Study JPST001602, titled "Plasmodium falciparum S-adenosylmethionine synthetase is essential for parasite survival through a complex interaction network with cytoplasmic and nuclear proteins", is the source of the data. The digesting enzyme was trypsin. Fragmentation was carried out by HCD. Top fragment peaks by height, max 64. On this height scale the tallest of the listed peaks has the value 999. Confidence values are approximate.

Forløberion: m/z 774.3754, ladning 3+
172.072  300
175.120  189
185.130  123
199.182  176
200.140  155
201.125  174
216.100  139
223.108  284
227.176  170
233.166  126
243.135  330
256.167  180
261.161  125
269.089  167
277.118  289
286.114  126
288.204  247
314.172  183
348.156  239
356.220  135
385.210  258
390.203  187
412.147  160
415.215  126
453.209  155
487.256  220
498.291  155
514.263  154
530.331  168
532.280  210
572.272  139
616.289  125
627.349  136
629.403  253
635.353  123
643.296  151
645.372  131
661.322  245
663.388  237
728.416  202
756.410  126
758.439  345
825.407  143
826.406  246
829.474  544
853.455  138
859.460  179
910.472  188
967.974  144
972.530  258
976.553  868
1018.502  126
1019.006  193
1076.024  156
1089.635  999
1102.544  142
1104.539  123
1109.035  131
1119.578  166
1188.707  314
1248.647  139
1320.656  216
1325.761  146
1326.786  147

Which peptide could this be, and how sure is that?
NGNTDDYSEHVLFAEVLELR (99%)

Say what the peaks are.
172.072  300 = b2
175.120  189 = y1
185.130  123 = n/a
199.182  176 = n/a
200.140  155 = n/a
201.125  174 = n/a
216.100  139 = n/a
223.108  284 = n/a
227.176  170 = n/a
233.166  126 = n/a
243.135  330 = n/a
256.167  180 = n/a
261.161  125 = n/a
269.089  167 = b3-NH3
277.118  289 = n/a
286.114  126 = b3
288.204  247 = y2
314.172  183 = n/a
348.156  239 = int(FAE)
356.220  135 = int(LEL)
385.210  258 = n/a
390.203  187 = n/a
412.147  160 = n/a
415.215  126 = n/a
453.209  155 = int(SEHV)
487.256  220 = n/a
498.291  155 = n/a
514.263  154 = n/a
530.331  168 = y4
532.280  210 = n/a
572.272  139 = n/a
616.289  125 = n/a
627.349  136 = n/a
629.403  253 = y5
635.353  123 = n/a
643.296  151 = n/a
645.372  131 = n/a
661.322  245 = n/a
663.388  237 = y11 2+
728.416  202 = n/a
756.410  126 = n/a
758.439  345 = y6
825.407  143 = n/a
826.406  246 = n/a
829.474  544 = y7
853.455  138 = n/a
859.460  179 = n/a
910.472  188 = y15 2+
967.974  144 = y16 2+
972.530  258 = n/a
976.553  868 = y8
1018.502  126 = y17 2+
1019.006  193 = y17 2+ isotope
1076.024  156 = n/a
1089.635  999 = y9
1102.544  142 = n/a
1104.539  123 = n/a
1109.035  131 = n/a
1119.578  166 = n/a
1188.707  314 = y10
1248.647  139 = n/a
1320.656  216 = n/a
1325.761  146 = y11
1326.786  147 = n/a
Another precursor seems to contribute: EGNEFLMSILHMK [z=2] - y3 = 415.215; y6 = 728.416; y7 = 859.460; y10 = 1248.647